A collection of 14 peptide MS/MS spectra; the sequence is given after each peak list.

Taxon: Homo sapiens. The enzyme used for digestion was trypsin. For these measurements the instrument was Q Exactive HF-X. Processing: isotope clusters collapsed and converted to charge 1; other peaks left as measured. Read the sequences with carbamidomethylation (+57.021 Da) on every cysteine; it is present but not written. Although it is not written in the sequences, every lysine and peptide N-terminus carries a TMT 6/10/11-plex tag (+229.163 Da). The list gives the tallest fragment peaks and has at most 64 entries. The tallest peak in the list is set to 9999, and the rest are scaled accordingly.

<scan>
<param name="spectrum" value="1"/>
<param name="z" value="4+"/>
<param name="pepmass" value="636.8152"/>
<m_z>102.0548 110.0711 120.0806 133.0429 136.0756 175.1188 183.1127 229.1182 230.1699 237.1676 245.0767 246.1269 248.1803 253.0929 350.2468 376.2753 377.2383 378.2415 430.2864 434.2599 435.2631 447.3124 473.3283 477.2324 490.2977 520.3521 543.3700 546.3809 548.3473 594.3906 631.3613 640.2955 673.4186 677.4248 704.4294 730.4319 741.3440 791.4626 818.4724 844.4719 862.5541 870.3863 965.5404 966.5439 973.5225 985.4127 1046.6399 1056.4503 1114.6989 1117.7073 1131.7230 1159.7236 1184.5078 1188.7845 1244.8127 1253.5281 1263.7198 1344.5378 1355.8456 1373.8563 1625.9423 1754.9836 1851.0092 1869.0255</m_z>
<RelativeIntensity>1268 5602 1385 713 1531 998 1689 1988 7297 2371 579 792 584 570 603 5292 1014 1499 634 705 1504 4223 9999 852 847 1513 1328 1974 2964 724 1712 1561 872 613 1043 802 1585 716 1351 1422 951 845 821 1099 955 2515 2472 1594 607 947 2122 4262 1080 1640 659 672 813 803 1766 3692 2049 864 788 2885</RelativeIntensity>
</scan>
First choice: CSYTEDAQCIDGTIEVPK
How sure: 99%
Calculated mass: 2543.2289 Da; From protein: Beta-2-glycoprotein 1 (APOH, P02749); Residues: 307-324; Species: Homo sapiens
Fragment assignments: 376.2753 is y1, 473.3283 is y2, 237.1676 is y2^2, 477.2324 is b2, 640.2955 is b3, 741.3440 is b4, 870.3863 is b5, 985.4127 is b6, 1056.4503 is b7, 1184.5078 is b8, 1344.5378 is b9, 102.0548 is E immonium, 133.0429 is C(cam) immonium, 136.0756 is Y immonium, 230.1699 is intact tag

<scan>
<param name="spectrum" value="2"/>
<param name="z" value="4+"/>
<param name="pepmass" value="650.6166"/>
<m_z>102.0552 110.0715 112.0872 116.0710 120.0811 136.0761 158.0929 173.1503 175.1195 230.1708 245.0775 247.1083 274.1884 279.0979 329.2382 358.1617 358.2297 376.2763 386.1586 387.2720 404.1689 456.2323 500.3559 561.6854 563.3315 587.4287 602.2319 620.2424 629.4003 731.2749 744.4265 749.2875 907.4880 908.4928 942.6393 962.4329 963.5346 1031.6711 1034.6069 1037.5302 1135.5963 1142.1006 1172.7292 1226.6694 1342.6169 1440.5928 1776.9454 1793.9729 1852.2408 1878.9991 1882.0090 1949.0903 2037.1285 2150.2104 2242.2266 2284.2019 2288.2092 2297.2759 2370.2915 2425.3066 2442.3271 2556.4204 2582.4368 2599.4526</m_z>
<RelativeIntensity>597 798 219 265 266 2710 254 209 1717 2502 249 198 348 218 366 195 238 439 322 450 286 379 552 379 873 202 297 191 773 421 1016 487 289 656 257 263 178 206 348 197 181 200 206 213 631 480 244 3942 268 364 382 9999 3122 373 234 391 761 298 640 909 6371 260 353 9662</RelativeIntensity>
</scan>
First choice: QAFKSEETKGQDIFQR
How sure: 90%
Calculated mass: 2598.4374 Da; From protein: DnaJ homolog subfamily C member 13 (DNAJC13, O75165); Residues: 1150-1165; Species: Homo sapiens
Fragment assignments: 175.1195 is y1, 563.3315 is y4, 2242.2266 is y15, 358.2297 is b1, 2037.1285 is b12, 2150.2104 is b13, 2297.2759 is b14, 158.0929 is y1-NH3, 2599.4526 is prec, 102.0552 is E immonium, 112.0872 is R-NH3 immonium, 120.0811 is F immonium, 230.1708 is intact tag

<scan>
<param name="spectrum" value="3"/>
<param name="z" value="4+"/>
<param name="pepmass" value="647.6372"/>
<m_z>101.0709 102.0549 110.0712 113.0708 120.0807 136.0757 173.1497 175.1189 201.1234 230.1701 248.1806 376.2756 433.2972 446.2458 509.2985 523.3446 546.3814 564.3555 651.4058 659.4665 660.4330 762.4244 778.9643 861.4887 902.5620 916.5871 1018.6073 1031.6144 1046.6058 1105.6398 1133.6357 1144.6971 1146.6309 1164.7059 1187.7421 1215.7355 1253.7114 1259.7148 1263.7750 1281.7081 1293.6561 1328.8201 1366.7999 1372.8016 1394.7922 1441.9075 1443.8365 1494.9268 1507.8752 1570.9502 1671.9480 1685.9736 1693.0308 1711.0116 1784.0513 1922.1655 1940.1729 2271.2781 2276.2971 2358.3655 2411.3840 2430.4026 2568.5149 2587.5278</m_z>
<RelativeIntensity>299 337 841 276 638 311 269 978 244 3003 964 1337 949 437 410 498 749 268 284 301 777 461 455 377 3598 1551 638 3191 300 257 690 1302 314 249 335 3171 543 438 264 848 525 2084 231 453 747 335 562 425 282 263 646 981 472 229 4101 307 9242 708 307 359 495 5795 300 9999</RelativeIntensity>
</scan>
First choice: TKLDDLALLEDLEKQR
How sure: 99%
Calculated mass: 2586.5201 Da; From protein: Serine/threonine-protein kinase PRP4 homolog (PRP4K, Q13523); Residues: 98-113; Species: Homo sapiens
Fragment assignments: 175.1189 is y1, 660.4330 is y3, 902.5620 is y5, 509.2985 is y6^2, 1146.6309 is y7, 1259.7148 is y8, 1372.8016 is y9, 1443.8365 is y10, 778.9643 is y11^2, 1671.9480 is y12, 916.5871 is b4, 1031.6144 is b5, 1144.6971 is b6, 1215.7355 is b7, 1328.8201 is b8, 1441.9075 is b9, 1570.9502 is b10, 1685.9736 is b11, 1187.7421 is a7, 2587.5278 is prec, 101.0709 is Q immonium, 102.0549 is E immonium, 230.1701 is intact tag

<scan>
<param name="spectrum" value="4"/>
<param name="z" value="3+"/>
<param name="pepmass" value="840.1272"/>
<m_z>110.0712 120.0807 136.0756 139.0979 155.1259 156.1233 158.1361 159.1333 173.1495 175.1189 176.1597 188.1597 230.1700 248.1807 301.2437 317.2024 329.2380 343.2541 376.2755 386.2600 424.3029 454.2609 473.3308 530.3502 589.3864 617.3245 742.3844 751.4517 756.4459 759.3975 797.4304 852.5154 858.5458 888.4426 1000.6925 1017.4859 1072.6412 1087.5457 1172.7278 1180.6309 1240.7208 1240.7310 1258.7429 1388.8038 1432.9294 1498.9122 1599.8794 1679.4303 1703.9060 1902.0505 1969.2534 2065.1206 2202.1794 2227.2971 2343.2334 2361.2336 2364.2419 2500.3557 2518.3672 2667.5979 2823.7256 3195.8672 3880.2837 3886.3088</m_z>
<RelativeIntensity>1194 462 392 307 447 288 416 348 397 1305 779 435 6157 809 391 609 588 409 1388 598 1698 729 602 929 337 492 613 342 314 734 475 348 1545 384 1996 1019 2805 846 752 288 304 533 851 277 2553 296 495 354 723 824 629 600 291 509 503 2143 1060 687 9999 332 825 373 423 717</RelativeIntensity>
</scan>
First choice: SHYAAEEISEKLSQLQAR
How sure: 99%
Calculated mass: 2517.3593 Da; From protein: Spectrin beta chain, non-erythrocytic 2 (SPTBN2, O15020); Residues: 1977-1994; Species: Homo sapiens
Fragment assignments: 175.1189 is y1, 1172.7278 is y8, 1388.8038 is y10, 751.4517 is y11^2, 1902.0505 is y15, 2065.1206 is y16, 2202.1794 is y17, 317.2024 is b1, 454.2609 is b2, 617.3245 is b3, 759.3975 is b5, 888.4426 is b6, 1017.4859 is b7, 1703.9060 is b11, 2518.3672 is prec, 110.0712 is H immonium, 136.0756 is Y immonium, 230.1700 is intact tag

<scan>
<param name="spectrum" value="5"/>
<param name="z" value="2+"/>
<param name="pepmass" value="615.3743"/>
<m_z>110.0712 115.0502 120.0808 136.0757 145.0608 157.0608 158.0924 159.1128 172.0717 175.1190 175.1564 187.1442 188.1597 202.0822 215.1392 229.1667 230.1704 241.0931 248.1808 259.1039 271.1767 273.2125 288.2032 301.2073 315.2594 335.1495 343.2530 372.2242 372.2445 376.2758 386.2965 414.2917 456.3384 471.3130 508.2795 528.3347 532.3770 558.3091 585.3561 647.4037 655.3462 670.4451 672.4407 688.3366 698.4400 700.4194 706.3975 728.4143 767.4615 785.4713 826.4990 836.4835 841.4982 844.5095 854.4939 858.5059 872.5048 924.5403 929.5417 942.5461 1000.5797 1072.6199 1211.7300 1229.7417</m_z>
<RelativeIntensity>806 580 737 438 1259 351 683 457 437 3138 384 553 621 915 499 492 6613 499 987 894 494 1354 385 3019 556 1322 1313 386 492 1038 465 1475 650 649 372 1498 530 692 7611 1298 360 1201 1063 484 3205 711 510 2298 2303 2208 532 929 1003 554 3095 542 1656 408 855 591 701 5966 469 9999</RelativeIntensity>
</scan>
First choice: AAGEGLLTLR
How sure: 99%
Calculated mass: 1228.7342 Da; From protein: Epidermal growth factor receptor kinase substrate 8-like protein 1 (EPS8L1, Q8TE68); Residues: 298-307; Species: Homo sapiens
Fragment assignments: 175.1190 is y1, 288.2032 is y2, 672.4407 is y6, 858.5059 is y8, 929.5417 is y9, 301.2073 is b1, 372.2445 is b2, 558.3091 is b4, 728.4143 is b6, 841.4982 is b7, 942.5461 is b8, 158.0924 is y1-NH3, 271.1767 is y2-NH3, 372.2242 is y3-NH3, 924.5403 is b8-H2O, 273.2125 is a1, 700.4194 is a6, 1229.7417 is prec, 230.1704 is intact tag

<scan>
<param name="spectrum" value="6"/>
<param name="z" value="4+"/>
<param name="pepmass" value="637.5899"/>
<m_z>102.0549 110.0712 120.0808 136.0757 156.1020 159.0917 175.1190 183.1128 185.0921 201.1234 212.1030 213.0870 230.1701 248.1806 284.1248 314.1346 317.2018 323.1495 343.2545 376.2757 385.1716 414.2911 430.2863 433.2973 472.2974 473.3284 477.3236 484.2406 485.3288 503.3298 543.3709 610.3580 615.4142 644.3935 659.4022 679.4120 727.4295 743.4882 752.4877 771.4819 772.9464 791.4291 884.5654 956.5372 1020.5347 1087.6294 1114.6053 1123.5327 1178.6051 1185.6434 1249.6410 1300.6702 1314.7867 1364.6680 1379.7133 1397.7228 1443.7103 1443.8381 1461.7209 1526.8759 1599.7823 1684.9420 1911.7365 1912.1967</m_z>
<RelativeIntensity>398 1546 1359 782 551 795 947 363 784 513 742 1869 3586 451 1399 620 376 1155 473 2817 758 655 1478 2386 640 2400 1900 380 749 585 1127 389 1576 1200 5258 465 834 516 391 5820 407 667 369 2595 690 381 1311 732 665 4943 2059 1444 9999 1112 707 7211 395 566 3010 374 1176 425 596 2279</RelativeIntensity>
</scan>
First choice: SLLDIISDPDAGTPEDKM[Oxidation]R
How sure: 99%
Calculated mass: 2546.3304 Da; From protein: Sec1 family domain-containing protein 1 (SCFD1, Q8WVM8); Residues: 437-455; Species: Homo sapiens
Fragment assignments: 175.1190 is y1, 679.4120 is y3, 1020.5347 is y6, 1178.6051 is y8, 1249.6410 is y9, 1364.6680 is y10, 1461.7209 is y11, 317.2018 is b1, 430.2863 is b2, 543.3709 is b3, 771.4819 is b5, 884.5654 is b6, 615.4142 is y3-CH4SO, 956.5372 is y6-CH4SO, 1114.6053 is y8-CH4SO, 1185.6434 is y9-CH4SO, 1300.6702 is y10-CH4SO, 1397.7228 is y11-CH4SO, 1443.7103 is y11-H2O, 1599.7823 is y13-CH4SO, 743.4882 is a5, 102.0549 is E immonium, 230.1701 is intact tag

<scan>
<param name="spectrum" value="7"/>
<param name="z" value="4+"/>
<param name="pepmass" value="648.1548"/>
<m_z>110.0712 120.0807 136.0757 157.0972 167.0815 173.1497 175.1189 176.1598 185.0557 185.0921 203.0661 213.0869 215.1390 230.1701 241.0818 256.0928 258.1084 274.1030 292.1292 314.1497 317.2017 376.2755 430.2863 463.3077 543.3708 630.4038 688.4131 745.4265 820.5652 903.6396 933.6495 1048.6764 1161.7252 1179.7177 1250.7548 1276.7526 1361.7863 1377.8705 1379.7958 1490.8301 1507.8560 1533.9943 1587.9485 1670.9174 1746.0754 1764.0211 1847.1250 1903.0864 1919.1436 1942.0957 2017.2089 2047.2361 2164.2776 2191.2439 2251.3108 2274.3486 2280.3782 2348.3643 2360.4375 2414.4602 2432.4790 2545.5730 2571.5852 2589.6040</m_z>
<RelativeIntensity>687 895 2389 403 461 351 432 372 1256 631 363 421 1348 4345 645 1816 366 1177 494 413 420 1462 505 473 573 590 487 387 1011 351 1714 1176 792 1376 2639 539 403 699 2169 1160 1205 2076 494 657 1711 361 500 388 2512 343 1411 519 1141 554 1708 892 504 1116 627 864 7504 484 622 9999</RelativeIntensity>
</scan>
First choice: SLLSLTPDKKENLSK
How sure: 90%
Calculated mass: 2588.5924 Da; From protein: Protein FAM83B (FAM83B, Q5T0W9); Residues: 777-791; Species: Homo sapiens
Fragment assignments: 376.2755 is y1, 463.3077 is y2, 1533.9943 is y7, 1746.0754 is y9, 1847.1250 is y10, 2047.2361 is y12, 317.2017 is b1, 430.2863 is b2, 543.3708 is b3, 630.4038 is b4, 2589.6040 is prec, 230.1701 is intact tag

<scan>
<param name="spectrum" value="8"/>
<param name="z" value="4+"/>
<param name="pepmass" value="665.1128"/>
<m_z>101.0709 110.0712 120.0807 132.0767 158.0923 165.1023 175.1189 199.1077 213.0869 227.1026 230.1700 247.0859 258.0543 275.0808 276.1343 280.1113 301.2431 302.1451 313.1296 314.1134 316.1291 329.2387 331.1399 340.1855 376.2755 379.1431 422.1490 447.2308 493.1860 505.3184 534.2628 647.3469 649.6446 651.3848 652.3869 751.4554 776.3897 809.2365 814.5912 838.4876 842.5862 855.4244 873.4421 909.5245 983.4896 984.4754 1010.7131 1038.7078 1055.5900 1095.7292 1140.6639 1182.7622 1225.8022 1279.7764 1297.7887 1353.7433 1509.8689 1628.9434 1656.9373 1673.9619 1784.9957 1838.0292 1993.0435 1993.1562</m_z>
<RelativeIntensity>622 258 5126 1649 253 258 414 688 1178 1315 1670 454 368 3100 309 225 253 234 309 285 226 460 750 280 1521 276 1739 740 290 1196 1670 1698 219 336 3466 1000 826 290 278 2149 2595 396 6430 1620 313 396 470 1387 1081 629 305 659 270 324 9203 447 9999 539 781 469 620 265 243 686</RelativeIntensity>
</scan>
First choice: VGVKPVGSDPDFQPELSGAGSR
How sure: 99%
Calculated mass: 2656.4226 Da; From protein: Thioredoxin-like protein 1 (TXNL1, O43396); Residues: 2-23; Species: Homo sapiens
Fragment assignments: 175.1189 is y1, 447.2308 is y5, 534.2628 is y6, 647.3469 is y7, 776.3897 is y8, 873.4421 is y9, 329.2387 is b1, 842.5862 is b4, 1038.7078 is b6, 1095.7292 is b7, 1182.7622 is b8, 1297.7887 is b9, 1509.8689 is b11, 1656.9373 is b12, 1784.9957 is b13, 158.0923 is y1-NH3, 302.1451 is y3-NH3, 855.4244 is y9-H2O, 983.4896 is y10-H2O, 984.4754 is y10-NH3, 1279.7764 is b9-H2O, 301.2431 is a1, 814.5912 is a4, 1010.7131 is a6, 1628.9434 is a12, 199.1077 is int(PE-CO), 213.0869 is int(DP), 227.1026 is int(PE), 276.1343 is int(FQ), 340.1855 is int(PEL), 101.0709 is Q immonium, 120.0807 is F immonium, 230.1700 is intact tag

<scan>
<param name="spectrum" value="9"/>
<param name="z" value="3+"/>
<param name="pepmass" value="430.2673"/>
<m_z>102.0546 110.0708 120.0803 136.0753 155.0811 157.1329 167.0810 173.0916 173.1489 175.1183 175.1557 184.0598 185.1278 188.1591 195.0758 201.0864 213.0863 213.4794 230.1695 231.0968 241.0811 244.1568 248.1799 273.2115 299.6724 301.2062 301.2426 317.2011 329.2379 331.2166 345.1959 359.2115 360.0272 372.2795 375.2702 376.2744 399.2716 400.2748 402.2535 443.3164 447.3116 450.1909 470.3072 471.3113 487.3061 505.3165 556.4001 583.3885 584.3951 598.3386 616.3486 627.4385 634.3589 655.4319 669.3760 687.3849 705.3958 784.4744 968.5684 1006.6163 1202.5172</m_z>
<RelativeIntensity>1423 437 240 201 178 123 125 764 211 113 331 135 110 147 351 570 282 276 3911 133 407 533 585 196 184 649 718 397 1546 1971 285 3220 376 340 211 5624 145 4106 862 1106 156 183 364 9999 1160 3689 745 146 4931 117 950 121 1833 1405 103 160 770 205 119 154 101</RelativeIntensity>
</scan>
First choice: VAALAEEK
How sure: 99%
Calculated mass: 1287.7804 Da; From protein: Periplakin (PPL, O60437); Residues: 1038-1045; Species: Homo sapiens
Fragment assignments: 376.2744 is y1, 505.3165 is y2, 634.3589 is y3, 705.3958 is y4, 329.2379 is b1, 400.2748 is b2, 471.3113 is b3, 584.3951 is b4, 655.4319 is b5, 784.4744 is b6, 487.3061 is y2-H2O, 244.1568 is y2-H2O^2, 616.3486 is y3-H2O, 687.3849 is y4-H2O, 301.2426 is a1, 372.2795 is a2, 443.3164 is a3, 556.4001 is a4, 627.4385 is a5, 157.1329 is int(AL-CO), 173.0916 is int(AE-CO), 185.1278 is int(AL), 201.0864 is int(AE), 102.0546 is E immonium, 230.1695 is intact tag

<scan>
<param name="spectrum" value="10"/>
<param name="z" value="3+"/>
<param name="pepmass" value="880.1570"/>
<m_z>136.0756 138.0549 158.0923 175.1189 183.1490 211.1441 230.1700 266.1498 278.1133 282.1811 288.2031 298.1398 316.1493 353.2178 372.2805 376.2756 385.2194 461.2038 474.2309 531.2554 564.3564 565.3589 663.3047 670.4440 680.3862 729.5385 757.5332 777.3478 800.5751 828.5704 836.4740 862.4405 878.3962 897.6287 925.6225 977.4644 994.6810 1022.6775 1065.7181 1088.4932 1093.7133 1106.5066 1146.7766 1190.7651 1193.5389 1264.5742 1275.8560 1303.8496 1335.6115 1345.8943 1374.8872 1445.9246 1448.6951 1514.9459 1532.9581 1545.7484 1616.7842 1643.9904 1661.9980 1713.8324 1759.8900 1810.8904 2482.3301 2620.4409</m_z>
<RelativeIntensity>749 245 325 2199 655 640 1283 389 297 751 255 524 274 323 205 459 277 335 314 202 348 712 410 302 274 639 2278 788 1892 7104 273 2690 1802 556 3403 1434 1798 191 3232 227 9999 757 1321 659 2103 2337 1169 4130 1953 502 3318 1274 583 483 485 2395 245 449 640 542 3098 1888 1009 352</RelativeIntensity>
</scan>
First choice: GLKAPPAPLAASEVTNSNSAER
How sure: 99%
Calculated mass: 2637.4492 Da; From protein: Inner nuclear membrane protein Man1 (LEMD3, Q9Y2U8); Residues: 169-190; Species: Homo sapiens
Fragment assignments: 175.1189 is y1, 663.3047 is y6, 777.3478 is y7, 878.3962 is y8, 977.4644 is y9, 1106.5066 is y10, 1193.5389 is y11, 1264.5742 is y12, 1335.6115 is y13, 1448.6951 is y14, 1545.7484 is y15, 1616.7842 is y16, 1713.8324 is y17, 1810.8904 is y18, 757.5332 is b3, 828.5704 is b4, 925.6225 is b5, 1022.6775 is b6, 1093.7133 is b7, 1190.7651 is b8, 1303.8496 is b9, 1374.8872 is b10, 1445.9246 is b11, 1532.9581 is b12, 1661.9980 is b13, 158.0923 is y1-NH3, 1088.4932 is y10-H2O, 1514.9459 is b12-H2O, 1643.9904 is b13-H2O, 372.2805 is a2, 729.5385 is a3, 800.5751 is a4, 897.6287 is a5, 994.6810 is a6, 1065.7181 is a7, 1275.8560 is a9, 183.1490 is int(PL-CO), 211.1441 is int(PL), 266.1498 is int(APP), 282.1811 is int(APL), 298.1398 is int(SEV-H2O), 316.1493 is int(SEV), 353.2178 is int(APLA), 230.1700 is intact tag

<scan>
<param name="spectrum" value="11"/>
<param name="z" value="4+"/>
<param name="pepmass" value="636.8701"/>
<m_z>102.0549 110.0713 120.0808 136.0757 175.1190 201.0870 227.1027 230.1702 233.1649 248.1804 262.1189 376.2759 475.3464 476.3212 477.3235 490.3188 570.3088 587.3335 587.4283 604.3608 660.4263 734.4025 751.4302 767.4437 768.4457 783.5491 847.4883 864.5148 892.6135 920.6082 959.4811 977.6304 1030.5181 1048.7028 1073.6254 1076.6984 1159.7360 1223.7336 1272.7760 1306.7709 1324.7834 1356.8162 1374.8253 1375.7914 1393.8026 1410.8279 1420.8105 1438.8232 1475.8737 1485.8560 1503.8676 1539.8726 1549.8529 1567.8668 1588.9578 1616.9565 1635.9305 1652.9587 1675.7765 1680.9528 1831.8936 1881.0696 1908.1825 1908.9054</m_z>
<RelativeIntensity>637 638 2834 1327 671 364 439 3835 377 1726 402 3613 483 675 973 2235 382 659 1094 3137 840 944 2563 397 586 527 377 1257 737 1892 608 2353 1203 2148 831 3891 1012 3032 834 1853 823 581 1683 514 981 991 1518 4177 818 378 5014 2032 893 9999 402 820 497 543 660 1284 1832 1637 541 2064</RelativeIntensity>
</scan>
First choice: KPVHGVM[Oxidation]TNEIIFNNK
How sure: 99%
Calculated mass: 2543.4502 Da; From protein: Mucin-5AC (MUC5AC, P98088); Residues: 4993-5008; Species: Homo sapiens
Fragment assignments: 376.2759 is y1, 490.3188 is y2, 604.3608 is y3, 751.4302 is y4, 864.5148 is y5, 587.4283 is b1, 783.5491 is b3, 920.6082 is b4, 977.6304 is b5, 1076.6984 is b6, 1223.7336 is b7, 1324.7834 is b8, 1438.8232 is b9, 1567.8668 is b10, 1680.9528 is b11, 587.3335 is y3-NH3, 734.4025 is y4-NH3, 847.4883 is y5-NH3, 1159.7360 is b7-CH4SO, 1306.7709 is b8-H2O, 1374.8253 is b9-CH4SO, 1420.8105 is b9-H2O, 1503.8676 is b10-CH4SO, 1549.8529 is b10-H2O, 1616.9565 is b11-CH4SO, 892.6135 is a4, 1048.7028 is a6, 1410.8279 is a9, 1539.8726 is a10, 1652.9587 is a11, 262.1189 is int(FN), 102.0549 is E immonium, 110.0713 is H immonium, 120.0808 is F immonium, 230.1702 is intact tag

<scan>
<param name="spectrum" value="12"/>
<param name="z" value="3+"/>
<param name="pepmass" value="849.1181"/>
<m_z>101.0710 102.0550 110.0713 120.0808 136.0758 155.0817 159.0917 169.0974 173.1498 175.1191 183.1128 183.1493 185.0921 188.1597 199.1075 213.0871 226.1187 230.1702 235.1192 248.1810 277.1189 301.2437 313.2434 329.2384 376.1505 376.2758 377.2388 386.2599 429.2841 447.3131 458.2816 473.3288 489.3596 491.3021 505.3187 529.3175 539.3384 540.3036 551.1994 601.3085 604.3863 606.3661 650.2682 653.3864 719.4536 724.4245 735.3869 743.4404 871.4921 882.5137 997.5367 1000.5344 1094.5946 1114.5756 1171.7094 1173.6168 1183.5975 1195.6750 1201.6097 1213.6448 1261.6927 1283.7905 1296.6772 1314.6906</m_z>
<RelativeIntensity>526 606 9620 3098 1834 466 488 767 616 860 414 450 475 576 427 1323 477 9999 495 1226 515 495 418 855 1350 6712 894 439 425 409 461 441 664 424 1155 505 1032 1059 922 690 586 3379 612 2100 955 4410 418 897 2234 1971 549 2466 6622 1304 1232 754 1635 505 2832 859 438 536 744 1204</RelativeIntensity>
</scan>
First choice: FYLAFENSLHPDYITEK
How sure: 99%
Calculated mass: 2544.3306 Da
Fragment assignments: 376.2758 is y1, 505.3187 is y2, 606.3661 is y3, 719.4536 is y4, 882.5137 is y5, 997.5367 is y6, 1094.5946 is y7, 377.2388 is b1, 540.3036 is b2, 653.3864 is b3, 724.4245 is b4, 871.4921 is b5, 1000.5344 is b6, 1114.5756 is b7, 1201.6097 is b8, 1314.6906 is b9, 1213.6448 is y8-H2O, 1183.5975 is b8-H2O, 1296.6772 is b9-H2O, 1173.6168 is a8, 185.0921 is int(PD-CO), 213.0871 is int(PD), 235.1192 is int(HP), 277.1189 is int(FE), 376.1505 is int(PDY), 102.0550 is E immonium, 110.0713 is H immonium, 120.0808 is F immonium, 136.0758 is Y immonium, 230.1702 is intact tag

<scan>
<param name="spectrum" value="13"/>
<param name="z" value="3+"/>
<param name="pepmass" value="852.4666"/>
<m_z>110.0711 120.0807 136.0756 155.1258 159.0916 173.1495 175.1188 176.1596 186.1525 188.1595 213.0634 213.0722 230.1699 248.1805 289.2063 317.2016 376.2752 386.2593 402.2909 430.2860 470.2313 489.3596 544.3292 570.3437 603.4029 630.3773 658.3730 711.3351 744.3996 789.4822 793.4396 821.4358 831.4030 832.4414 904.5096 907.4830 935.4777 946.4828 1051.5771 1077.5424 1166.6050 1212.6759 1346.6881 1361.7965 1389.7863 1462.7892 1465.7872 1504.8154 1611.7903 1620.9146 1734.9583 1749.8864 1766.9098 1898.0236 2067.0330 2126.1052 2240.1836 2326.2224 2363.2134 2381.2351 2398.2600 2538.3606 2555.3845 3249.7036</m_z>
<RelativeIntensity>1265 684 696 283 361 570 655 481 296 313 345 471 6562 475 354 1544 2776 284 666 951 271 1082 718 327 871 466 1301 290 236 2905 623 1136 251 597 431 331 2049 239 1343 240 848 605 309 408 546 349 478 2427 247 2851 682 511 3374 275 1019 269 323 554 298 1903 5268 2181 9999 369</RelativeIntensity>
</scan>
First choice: SINNYNPKDFDWNLK
How sure: 99%
Calculated mass: 2554.3789 Da; From protein: YTH domain-containing family protein 2 (YTHDF2, Q9Y5A9); Residues: 394-408; Species: Homo sapiens
Fragment assignments: 376.2752 is y1, 489.3596 is y2, 603.4029 is y3, 789.4822 is y4, 904.5096 is y5, 1051.5771 is y6, 1166.6050 is y7, 1620.9146 is y9, 1734.9583 is y10, 1898.0236 is y11, 2126.1052 is y13, 317.2016 is b1, 430.2860 is b2, 544.3292 is b3, 658.3730 is b4, 821.4358 is b5, 935.4777 is b6, 1389.7863 is b8, 1504.8154 is b9, 1766.9098 is b11, 2067.0330 is b13, 744.3996 is b9-NH3^2, 1749.8864 is b11-NH3, 289.2063 is a1, 402.2909 is a2, 630.3773 is a4, 793.4396 is a5, 907.4830 is a6, 1361.7965 is a8, 2555.3845 is prec, 570.3437 is int(PKD), 832.4414 is int(PKDFD), 120.0807 is F immonium, 136.0756 is Y immonium, 159.0916 is W immonium, 230.1699 is intact tag

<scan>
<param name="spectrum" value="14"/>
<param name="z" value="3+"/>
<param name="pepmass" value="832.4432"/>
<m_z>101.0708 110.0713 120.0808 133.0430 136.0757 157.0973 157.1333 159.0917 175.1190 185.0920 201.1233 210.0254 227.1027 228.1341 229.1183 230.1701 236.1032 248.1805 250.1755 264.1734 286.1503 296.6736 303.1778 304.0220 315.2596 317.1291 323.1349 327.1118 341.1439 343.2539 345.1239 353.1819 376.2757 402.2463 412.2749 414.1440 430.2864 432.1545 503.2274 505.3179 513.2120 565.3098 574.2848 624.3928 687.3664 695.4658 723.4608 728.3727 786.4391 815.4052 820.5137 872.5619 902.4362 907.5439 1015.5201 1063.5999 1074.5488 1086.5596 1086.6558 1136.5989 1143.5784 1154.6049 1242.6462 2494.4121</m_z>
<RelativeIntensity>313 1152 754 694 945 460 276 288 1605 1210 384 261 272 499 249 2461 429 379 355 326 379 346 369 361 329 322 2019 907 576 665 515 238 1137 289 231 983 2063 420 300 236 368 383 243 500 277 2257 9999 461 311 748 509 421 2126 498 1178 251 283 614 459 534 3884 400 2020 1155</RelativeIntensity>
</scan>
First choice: LSPPVPSCSVVGAISSYYVQR
How sure: 99%
Calculated mass: 2494.3093 Da; From protein: Xylulose kinase (XYLB, O75191); Residues: 245-265; Species: Homo sapiens
Fragment assignments: 175.1190 is y1, 303.1778 is y2, 402.2463 is y3, 565.3098 is y4, 728.3727 is y5, 815.4052 is y6, 902.4362 is y7, 1015.5201 is y8, 1086.5596 is y9, 1143.5784 is y10, 1242.6462 is y11, 343.2539 is b1, 430.2864 is b2, 624.3928 is b4, 723.4608 is b5, 820.5137 is b6, 907.5439 is b7, 1154.6049 is b9, 286.1503 is y2-NH3, 412.2749 is b2-H2O, 1136.5989 is b9-H2O, 315.2596 is a1, 695.4658 is a5, 157.0973 is int(VG), 185.0920 is int(SP), 201.1233 is int(IS), 228.1341 is int(VQ), 327.1118 is int(PSC-H2O), 345.1239 is int(PSC), 432.1545 is int(PSCS), 101.0708 is Q immonium, 133.0430 is C(cam) immonium, 136.0757 is Y immonium, 230.1701 is intact tag